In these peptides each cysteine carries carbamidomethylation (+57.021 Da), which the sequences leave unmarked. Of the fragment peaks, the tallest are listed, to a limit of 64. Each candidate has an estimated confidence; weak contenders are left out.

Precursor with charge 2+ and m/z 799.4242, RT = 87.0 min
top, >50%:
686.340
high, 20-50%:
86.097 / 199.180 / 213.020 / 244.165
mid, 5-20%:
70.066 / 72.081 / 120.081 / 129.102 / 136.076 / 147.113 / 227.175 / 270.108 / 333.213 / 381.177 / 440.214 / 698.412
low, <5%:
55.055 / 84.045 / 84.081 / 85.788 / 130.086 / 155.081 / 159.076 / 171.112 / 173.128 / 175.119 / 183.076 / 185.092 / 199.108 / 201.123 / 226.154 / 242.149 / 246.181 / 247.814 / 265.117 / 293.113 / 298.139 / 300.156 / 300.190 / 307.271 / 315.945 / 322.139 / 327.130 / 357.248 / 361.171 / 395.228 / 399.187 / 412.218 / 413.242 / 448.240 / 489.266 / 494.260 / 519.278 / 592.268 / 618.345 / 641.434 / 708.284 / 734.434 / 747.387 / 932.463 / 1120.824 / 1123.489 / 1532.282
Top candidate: LIPGDGIGQEVADSVK, probability 99%
Modified residues: none; Formula: C69H116N18O25; Calculated monoisotopic mass: 1596.8359 Da; Precursor mass error: -1.3 ppm; Intensity explained: 63%; Bonds covered: 9 of 15; Protein match: Isocitrate dehydrogenase [NAD] subunit 1, mitochondrial (CNAG_07851, J9VXW3); Specificity: one end was not made by the enzyme; Residues whose order the peaks leave open: P3-I7, G8-Q9
Ions assigned: Imm-P at 70.066, Imm-V at 72.081, Imm-E-H2O at 84.045, Imm-K-NH3 at 84.081, Imm-L/I at 86.097, y1-H2O at 129.102, y1-NH3 at 130.086, y1 at 147.113, internal-PG at 155.081, internal-GI at 171.112, a2 at 199.180, b2 at 227.175, y2 at 246.181, internal-PGD at 270.108, internal-EVA at 300.156, internal-PGDG at 327.130, y3 at 333.213, internal-PGDGI at 440.214, y4 at 448.240, y5 at 519.278, y6 at 618.345, y14^2+ at 686.340, y7 at 747.387, y9 at 932.463

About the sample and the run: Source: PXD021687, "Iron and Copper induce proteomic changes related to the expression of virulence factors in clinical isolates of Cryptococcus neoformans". The analysed material came from Cryptococcus neoformans VNI. Recorded for this sample: strain: clinical isolate 2807 (VNI); material: cytoplasmic protein extract of yeast cells; medium: minimal medium. enzyme=trypsin. Analysis was carried out on Q Exactive HF.